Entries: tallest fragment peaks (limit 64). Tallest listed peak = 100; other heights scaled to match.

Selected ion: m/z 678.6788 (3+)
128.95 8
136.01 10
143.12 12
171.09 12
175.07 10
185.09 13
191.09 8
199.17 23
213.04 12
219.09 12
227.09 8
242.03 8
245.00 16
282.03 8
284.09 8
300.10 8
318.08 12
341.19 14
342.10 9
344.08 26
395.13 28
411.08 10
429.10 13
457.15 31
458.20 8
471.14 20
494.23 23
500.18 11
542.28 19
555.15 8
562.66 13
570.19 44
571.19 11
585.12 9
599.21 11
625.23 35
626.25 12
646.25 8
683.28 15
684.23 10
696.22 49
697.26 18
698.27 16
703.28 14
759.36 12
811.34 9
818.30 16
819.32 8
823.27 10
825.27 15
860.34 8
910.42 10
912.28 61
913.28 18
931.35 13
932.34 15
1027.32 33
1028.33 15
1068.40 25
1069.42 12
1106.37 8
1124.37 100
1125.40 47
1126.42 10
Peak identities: [(175.07, "y1 +R"), (395.13, "y3 +YG"), (494.23, "y4 +V"), (625.23, "y5 +M"), (696.22, "y6 +A"), (825.27, "y7 +E"), (912.28, "y8 +S"), (457.15, "y8 2+"), (1027.32, "y9 +D"), (1124.37, "y10 +P"), (562.66, "y10 2+"), (227.09, "b2 +II"), (471.14, "b4 +DE"), (570.19, "b5 +V"), (683.28, "b6 +I"), (811.34, "b7 +Q"), (910.42, "b8 +V"), (1106.37, "y10-H2O"), (136.01, "imm(Y)"), (571.19, "b5 isotope"), (626.25, "y5 isotope"), (697.26, "y6 isotope"), (913.28, "y8 isotope"), (1028.33, "y9 isotope"), (1125.40, "y10 isotope")]
Sequence: IIDEVIQVPDSEAMVYGR
Reliability: 99%
Chemical formula: C89H144N22O30S; Monoisotopic mass: 2033.0139 Da; Error: +0.3 ppm; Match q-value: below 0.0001; Source protein: Cysteine synthase (Tery_1235, Q116I9); Organism: Trichodesmium erythraeum

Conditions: Organism: Trichodesmium erythraeum IMS101. Proteins were subjected to digestion with trypsin. Measured on Orbitrap Fusion. Fragment masses are of low resolution, good to about 0.5 m/z.